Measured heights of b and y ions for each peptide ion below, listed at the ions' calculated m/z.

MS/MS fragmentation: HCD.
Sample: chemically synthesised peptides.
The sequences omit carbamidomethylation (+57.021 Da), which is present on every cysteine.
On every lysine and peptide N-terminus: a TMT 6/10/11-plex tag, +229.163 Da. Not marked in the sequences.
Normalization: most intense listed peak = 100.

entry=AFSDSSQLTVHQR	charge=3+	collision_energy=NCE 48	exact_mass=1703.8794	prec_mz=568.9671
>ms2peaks
175.119:47.0 "y1"|220.622:10.0 "y3^2"|270.156:2.0 "y4^2"|301.207:63.0 "b1"|303.178:23.0 "y2"|440.236:31.0 "y3"|448.276:47.0 "b2"|535.308:31.0 "b3"|539.305:17.0 "y4"|640.353:29.0 "y5"
650.335:100.0 "b4"|737.367:21.0 "b5"|753.437:12.0 "y6"|824.399:10.0 "b6"|952.457:4.0 "b7"
//

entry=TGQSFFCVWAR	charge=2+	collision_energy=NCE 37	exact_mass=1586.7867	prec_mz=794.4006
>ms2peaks
175.119:100.0 "y1"|246.156:16.0 "y2"|331.218:38.0 "b1"|388.239:21.0 "b2"|432.235:26.0 "y3"|516.298:34.0 "b3"|531.304:14.0 "y4"|603.330:41.0 "b4"|691.334:14.0 "y5"|750.398:67.0 "b5"
838.403:17.0 "y6"|897.467:51.0 "b6"|985.471:17.0 "y7"|1057.497:65.0 "b7"|1072.503:27.0 "y8"|1156.566:38.0 "b8"|1200.562:9.0 "y9"|1257.583:42.0 "y10"|1342.645:9.0 "b9"|1413.682:17.0 "b10"
//

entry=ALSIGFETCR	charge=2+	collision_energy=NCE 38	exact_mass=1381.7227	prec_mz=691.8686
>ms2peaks
175.119:67.0 "y1"|301.207:100.0 "b1"|335.150:12.0 "y2"|414.291:48.0 "b2"|436.197:36.0 "y3"|501.323:63.0 "b3"|565.240:5.0 "y4"|614.407:22.0 "b4"|671.429:48.0 "b5"|769.330:14.0 "y6"
818.497:20.0 "b6"|882.414:6.0 "y7"|947.540:13.0 "b7"|969.446:12.0 "y8"|1082.530:3.0 "y9"|1208.618:9.0 "b9"
//

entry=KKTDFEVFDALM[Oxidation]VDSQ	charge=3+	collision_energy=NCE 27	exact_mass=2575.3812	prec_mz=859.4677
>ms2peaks
147.076:40.3 "y1"|234.108:50.8 "y2"|349.135:16.4 "y3"|448.204:17.9 "y4"|580.884:23.9 "b4^2"|595.239:10.5 "y5"|654.418:3.0 "b5^2"|708.323:4.5 "y6"|718.939:10.5 "b6^2"|768.474:19.4 "b7^2"
779.360:1.5 "y7"|842.008:20.9 "b8^2"|899.521:59.7 "b9^2"|935.040:70.2 "b10^2"|991.582:100.0 "b11^2"|1065.100:95.6 "b12^2"|1114.634:40.3 "b13^2"|1160.761:3.0 "b4"|1172.147:44.8 "b14^2"|1215.663:17.9 "b15^2"
//